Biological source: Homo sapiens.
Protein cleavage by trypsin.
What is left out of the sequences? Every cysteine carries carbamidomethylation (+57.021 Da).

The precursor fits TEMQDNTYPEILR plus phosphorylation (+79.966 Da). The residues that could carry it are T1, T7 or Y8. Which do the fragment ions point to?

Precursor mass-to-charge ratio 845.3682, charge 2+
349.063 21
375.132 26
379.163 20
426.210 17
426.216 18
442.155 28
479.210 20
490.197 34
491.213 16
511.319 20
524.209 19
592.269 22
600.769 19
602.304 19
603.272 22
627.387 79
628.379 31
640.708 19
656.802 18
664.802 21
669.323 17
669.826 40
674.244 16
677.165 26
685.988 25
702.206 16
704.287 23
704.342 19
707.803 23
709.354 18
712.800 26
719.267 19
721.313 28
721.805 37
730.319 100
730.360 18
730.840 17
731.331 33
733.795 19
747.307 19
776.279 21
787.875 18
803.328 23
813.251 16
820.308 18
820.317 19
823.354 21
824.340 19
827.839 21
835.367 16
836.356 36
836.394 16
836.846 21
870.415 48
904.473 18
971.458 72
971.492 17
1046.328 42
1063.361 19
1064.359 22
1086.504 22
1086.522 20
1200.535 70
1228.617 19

Compatible with b(7) at 820.317 and y(6) at 870.415: Y8. Not compatible: T7. Supporting ion data: y(11)^2+ at 730.319, y(7) at 971.458 and y(9) at 1200.535. Fit: Y8, not T1. The modification is located at Y8, i.e. TEMQDNTY(ph)PEILR.

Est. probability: 98%
Explained peaks:
m/z 375.132: MQD internal
m/z 490.197: b(4)
m/z 600.769: y(9)^2+
m/z 627.387: y(5)
m/z 664.802: y(10)^2+
m/z 719.267: b(6)
m/z 721.313: y(11)-18^2+
m/z 721.805: y(11)-17^2+
m/z 730.319: y(11)^2+
m/z 820.317: b(7)
m/z 836.356: p-18^2+
m/z 836.846: p-17^2+
m/z 870.415: y(6)
m/z 971.458: y(7)
m/z 1046.328: b(8)-17
m/z 1200.535: y(9)